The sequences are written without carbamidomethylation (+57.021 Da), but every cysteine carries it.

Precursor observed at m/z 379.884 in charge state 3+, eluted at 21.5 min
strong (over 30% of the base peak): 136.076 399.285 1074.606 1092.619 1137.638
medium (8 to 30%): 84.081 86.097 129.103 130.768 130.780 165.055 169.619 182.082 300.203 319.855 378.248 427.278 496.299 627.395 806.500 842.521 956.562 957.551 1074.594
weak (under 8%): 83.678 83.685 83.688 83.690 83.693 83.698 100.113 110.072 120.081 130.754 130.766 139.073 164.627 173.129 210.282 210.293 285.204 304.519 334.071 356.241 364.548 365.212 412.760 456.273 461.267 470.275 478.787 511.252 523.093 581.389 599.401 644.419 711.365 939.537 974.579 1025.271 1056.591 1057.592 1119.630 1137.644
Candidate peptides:
- RKAASLKSNY (99%)
Molecular formula: C49H84N16O15
Bonds covered: 7 of 9
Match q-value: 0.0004
Protein match: Large ribosomal subunit protein uL4 (RPL4, P36578)
Protein positions: 268-277
Organism: Homo sapiens
What each peak is:
mz,ion
84.081,imm K-NH3
86.097,imm L/I
136.076,imm Y
169.619,b3-H2O²⁺
182.082,y1
285.204,b2
356.241,b3
378.248,b7²⁺
399.285,a4
412.760,b8-H2O²⁺
427.278,b4
470.275,b9-NH3²⁺
478.787,b9²⁺
496.299,b5-H2O
511.252,y4
599.401,a6
627.395,b6
711.365,y6
842.521,b8
939.537,b9-NH3
956.562,b9
1137.638,p

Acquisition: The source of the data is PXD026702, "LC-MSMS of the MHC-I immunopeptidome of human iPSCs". Sample species: Homo sapiens. Sample conditions: strain: Fibro-iPSC; material: cells; treatment: interferon gamma; dose: 40 ng/mL; time: 72 hours; extract: MHC class I immunoprecipitation (W6/32). Proteolytic digestion was not part of the sample preparation. The instrument was Q Exactive HF.